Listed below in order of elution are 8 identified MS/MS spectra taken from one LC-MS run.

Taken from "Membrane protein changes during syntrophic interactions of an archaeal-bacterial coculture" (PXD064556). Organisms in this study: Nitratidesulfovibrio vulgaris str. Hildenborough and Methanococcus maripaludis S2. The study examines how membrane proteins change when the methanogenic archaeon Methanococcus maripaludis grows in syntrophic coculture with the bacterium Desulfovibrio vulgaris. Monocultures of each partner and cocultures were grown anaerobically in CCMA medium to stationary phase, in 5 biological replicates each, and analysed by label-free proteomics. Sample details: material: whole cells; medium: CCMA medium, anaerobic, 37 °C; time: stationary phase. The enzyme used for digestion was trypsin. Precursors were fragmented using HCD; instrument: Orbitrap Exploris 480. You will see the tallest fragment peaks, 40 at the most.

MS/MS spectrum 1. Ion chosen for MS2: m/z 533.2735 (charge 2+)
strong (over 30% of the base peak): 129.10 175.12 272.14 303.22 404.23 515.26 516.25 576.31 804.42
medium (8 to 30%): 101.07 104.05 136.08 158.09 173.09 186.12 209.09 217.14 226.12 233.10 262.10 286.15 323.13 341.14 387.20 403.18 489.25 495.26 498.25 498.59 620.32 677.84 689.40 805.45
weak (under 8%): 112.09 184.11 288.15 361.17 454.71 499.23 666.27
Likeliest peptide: MENSTSIKR
P(correct): 0.90
Calculated mass: 1064.5284 Da | Intensity explained: 23%
Peak assignments: 104.05 [imm M], 112.09 [imm R-17], 158.09 [y1-17], 175.12 [y1], 233.10 [a2], 303.22 [y2], 805.45 [y7]

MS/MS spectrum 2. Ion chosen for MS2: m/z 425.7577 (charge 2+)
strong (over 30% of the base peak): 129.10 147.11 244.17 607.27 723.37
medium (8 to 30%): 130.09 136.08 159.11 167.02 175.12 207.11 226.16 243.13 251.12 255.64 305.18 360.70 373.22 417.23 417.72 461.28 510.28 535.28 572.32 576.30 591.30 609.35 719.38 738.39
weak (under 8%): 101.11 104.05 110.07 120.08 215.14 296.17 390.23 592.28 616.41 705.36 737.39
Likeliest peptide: AYEIVKK
P(correct): 0.85
Calculated mass: 849.4960 Da | Intensity explained: 23%
Peak assignments: 101.11 [imm K], 129.10 [y1-18], 130.09 [y1-17], 136.08 [imm Y], 147.11 [y1], 207.11 [a2], 390.23 [y6(2+)], 576.30 [b5], 616.41 [y5]
Looks chimeric with: IEVHTPR/2 at m/z 426.24, with 175.12 [y1], 243.13 [b2], 373.22 [y3], 510.28 [y4], 609.35 [y5], 738.39 [y6]

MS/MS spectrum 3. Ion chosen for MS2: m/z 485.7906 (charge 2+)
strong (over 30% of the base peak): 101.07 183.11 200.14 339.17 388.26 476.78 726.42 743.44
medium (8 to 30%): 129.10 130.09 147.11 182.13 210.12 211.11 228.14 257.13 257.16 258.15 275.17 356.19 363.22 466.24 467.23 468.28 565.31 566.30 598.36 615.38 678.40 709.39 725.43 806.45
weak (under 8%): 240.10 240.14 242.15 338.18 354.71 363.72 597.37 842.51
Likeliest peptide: QVQQVLQK
P(correct): 0.99
Calculated mass: 969.5607 Da | Intensity explained: 83%
Peak assignments: 101.07 [a1], 129.10 [y1-18], 130.09 [y1-17], 147.11 [y1], 200.14 [a2], 210.12 [b2-18], 211.11 [b2-17], 228.14 [b2], 242.15 [int LQ], 257.13 [int QQ], 257.16 [y2-18], 258.15 [y2-17], 275.17 [y2], 338.18 [b3-18], 339.17 [b3-17], 356.19 [b3], 363.72 [y6-17(2+)], 388.26 [y3], 466.24 [b4-18], 467.23 [b4-17], 476.78 [prec-18(2+)], 565.31 [b5-18], 566.30 [b5-17], 598.36 [y5-17], 615.38 [y5], 678.40 [b6-18], 726.42 [y6-17], 743.44 [y6], 806.45 [b7-18], 842.51 [y7]

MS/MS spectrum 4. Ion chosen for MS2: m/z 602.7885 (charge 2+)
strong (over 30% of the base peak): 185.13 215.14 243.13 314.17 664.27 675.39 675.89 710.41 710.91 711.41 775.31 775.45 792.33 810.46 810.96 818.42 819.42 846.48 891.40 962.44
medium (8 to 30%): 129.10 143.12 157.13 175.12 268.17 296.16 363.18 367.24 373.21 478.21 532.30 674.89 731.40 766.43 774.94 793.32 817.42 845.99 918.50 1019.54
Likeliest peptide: ELAVQGEDMGR
P(correct): 0.99
Calculated mass: 1203.5554 Da | Intensity explained: 35%
Peak assignments: 175.12 [y1], 215.14 [a2], 243.13 [b2], 296.16 [b3-18], 314.17 [b3], 363.18 [y3], 478.21 [y4], 664.27 [y6], 775.31 [y7-17], 792.33 [y7], 891.40 [y8], 962.44 [y9]

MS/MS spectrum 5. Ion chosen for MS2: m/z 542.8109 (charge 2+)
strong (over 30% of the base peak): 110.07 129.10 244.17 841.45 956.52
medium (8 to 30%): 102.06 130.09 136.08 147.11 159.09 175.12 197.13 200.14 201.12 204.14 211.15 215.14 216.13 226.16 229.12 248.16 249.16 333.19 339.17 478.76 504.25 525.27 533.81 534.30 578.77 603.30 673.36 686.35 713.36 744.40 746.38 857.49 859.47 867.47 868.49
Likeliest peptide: KPLELMEPK
P(correct): 0.99
Calculated mass: 1083.5998 Da | Intensity explained: 54%
Peak assignments: 102.06 [imm E], 129.10 [y1-18], 130.09 [y1-17], 147.11 [y1], 226.16 [b2], 244.17 [y2], 478.76 [y8(2+)], 504.25 [y4], 533.81 [prec-18(2+)], 534.30 [prec-17(2+)], 713.36 [int PLELME], 746.38 [y6], 841.45 [b7], 859.47 [y7], 956.52 [y8]

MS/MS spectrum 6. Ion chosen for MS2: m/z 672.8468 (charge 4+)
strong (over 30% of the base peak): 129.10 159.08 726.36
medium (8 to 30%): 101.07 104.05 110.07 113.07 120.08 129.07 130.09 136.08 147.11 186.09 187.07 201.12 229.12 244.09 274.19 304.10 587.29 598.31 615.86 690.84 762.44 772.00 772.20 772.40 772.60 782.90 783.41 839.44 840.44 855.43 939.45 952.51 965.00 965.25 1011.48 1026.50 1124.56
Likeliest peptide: ANNPEKIDELLANANESNSKEFLK
P(correct): 0.90
Calculated mass: 2687.3402 Da | Intensity explained: 40%
Peak assignments: 120.08 [imm F], 129.10 [y1-18], 130.09 [y1-17], 147.11 [y1], 186.09 [b2], 598.31 [y10(2+)], 690.84 [y12(2+)], 726.36 [y13(2+)], 782.90 [y14(2+)], 839.44 [y15(2+)], 952.51 [y8], 1011.48 [b9], 1124.56 [b10]

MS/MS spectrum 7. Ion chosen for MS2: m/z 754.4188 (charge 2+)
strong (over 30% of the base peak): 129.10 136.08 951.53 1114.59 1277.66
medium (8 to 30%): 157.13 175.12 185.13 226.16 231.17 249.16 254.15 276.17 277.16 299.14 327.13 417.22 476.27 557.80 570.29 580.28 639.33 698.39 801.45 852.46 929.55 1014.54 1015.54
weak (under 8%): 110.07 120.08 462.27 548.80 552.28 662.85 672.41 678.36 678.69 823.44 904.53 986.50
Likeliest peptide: KPSVGTQPGVYYIV
P(correct): 0.90
Calculated mass: 1506.8082 Da | Intensity explained: 69%
Peak assignments: 136.08 [imm Y], 226.16 [b2], 231.17 [y2], 249.16 [int YI-28], 254.15 [int PGV], 277.16 [int YI], 299.14 [int YY-28], 327.13 [int YY], 417.22 [int PGVY], 476.27 [b10(2+)], 548.80 [b11-18(2+)], 557.80 [b11(2+)], 570.29 [int PSVGTQ], 580.28 [int PGVYY], 639.33 [b12(2+)], 698.39 [b7], 852.46 [b9], 951.53 [b10], 1114.59 [b11], 1277.66 [b12]

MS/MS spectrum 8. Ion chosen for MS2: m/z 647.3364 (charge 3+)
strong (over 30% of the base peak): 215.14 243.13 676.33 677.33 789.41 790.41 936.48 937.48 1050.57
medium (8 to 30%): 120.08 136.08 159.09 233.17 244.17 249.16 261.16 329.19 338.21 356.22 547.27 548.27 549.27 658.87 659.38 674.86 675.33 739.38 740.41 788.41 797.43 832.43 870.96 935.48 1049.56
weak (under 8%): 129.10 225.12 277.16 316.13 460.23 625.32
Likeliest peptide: YLWEVAETIKDGSGFPK
P(correct): 0.90
Calculated mass: 1938.9727 Da | Intensity explained: 20%
Peak assignments: 120.08 [imm F], 129.10 [y1-18], 136.08 [imm Y], 159.09 [imm W], 244.17 [y2], 249.16 [a2], 277.16 [b2], 625.32 [y12(2+)], 674.86 [y13(2+)], 739.38 [y14(2+)], 832.43 [y15(2+)], 1049.56 [y10]
Looks chimeric with: ELIFLQSMGPR/2 at m/z 645.85, with 243.13 [b2], 329.19 [y3], 356.22 [b3], 547.27 [y5], 675.33 [y6], 788.41 [y7], 935.48 [y8]